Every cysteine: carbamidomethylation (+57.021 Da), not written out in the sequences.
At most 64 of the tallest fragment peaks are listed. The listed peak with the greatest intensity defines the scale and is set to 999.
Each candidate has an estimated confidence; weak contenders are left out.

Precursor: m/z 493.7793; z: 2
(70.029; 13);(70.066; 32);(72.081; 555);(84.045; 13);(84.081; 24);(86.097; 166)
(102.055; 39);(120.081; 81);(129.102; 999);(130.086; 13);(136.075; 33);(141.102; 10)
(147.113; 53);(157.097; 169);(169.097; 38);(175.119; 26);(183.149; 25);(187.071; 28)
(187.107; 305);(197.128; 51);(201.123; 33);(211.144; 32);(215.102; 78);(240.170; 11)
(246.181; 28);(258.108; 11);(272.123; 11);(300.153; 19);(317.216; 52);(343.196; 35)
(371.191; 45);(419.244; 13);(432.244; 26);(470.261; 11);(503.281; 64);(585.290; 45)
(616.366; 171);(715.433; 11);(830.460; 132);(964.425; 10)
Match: GVN[Deamidated]VLADAVK
Match probability: 99%
Molecular formula: C43H75N11O15; Mass error: -0.4 ppm; Cleavages seen: 8 of 9; Species: Escherichia coli; Observed mass: 985.544 Da; Order not shown by the fragments: G1-V2
Peak identities: 147.11 [y1]; 246.18 [y2]; 317.22 [y3]; 432.24 [y4]; 503.28 [y5]; 616.37 [y6]; 715.43 [y7]; 830.46 [y8]; 157.10 [b2]; 272.12 [b3]; 371.19 [b4]; 130.09 [y1-NH3]; 129.10 [a2]; 343.20 [a4]; 187.07 [int(AD)]; 187.11 [int(VN[Deamidated]-CO)]; 215.10 [int(VN[Deamidated])]; 258.11 [int(ADA)]; 300.15 [int(LAD)]; 72.08 [Imm-V]; 84.08 [Imm-K-NH3]; 86.10 [Imm-L/I]

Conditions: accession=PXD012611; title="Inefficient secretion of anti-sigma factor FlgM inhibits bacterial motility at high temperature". The sample was obtained from Escherichia coli. Recorded for this sample: run type: fraction series; material: cells; pool: peptides of all growth temperatures (37°C and 42°C); extract: high pH reversed-phase peptide fraction. Digestion protease: trypsin. The mass spectrometer was Q Exactive.